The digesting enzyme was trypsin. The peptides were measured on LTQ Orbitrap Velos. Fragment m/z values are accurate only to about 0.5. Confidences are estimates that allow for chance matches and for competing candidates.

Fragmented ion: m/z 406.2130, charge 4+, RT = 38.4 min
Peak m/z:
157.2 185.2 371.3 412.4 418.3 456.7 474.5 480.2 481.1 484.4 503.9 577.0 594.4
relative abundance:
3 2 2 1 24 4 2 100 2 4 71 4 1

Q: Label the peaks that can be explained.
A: 484.4 = y8 2+, 577.0 = y10 2+ +GK, 418.3 = y11 3+ +V, 480.2 = y13 3+ +AD, 503.9 = y14 3+ +A, 185.2 = b2 +LA

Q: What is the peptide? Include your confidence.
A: LAADVGKSGSEREFR
Confidence: high